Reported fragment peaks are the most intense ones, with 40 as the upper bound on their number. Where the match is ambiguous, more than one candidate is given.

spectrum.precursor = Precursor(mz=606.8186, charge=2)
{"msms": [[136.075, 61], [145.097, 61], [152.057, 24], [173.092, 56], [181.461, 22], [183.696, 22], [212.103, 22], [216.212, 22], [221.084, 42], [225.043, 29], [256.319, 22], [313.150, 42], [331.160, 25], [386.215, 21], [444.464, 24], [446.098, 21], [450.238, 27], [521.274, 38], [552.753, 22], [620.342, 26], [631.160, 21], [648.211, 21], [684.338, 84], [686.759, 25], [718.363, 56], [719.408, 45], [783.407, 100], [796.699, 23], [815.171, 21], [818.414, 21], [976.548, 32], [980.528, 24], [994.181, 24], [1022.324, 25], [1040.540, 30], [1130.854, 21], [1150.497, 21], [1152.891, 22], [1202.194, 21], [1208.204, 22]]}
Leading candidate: TAGTVVYAGVM[Oxidation]K
Reliability: almost certain, 99%
Lower-ranked matches: -
Modified residues: oxidation on M11
Monoisotopic mass: 1211.6220 Da
Backbone bonds with an ion: 6 of 11
Protein: RRM domain-containing protein (CHLRE_17g725301v5, A0A2K3CQK5)
Location: 52-63
Species: Chlamydomonas reinhardtii
Order not fixed by the main ion series: T1-A2, G3-T4, G9-K12
Peak assignments: immonium Y (136.075); a2 (145.097); b2 (173.092); b3-H2O (212.103); b4-H2O (313.150); b4 (331.160); y4 (450.238); y5 (521.274); y6-CH4SO (620.342); y6 (684.338); y7-CH4SO (719.408); y7 (783.407); y10-CH4SO (976.548); y10 (1040.540)

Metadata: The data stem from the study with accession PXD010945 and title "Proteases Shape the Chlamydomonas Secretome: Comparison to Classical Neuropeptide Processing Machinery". organism=Chlamydomonas reinhardtii. The sample: material: soluble secretome of mating gametes; extract: SDS-PAGE gel slice, tryptic digest. Digestion: trypsin. Which instrument? Orbitrap Fusion.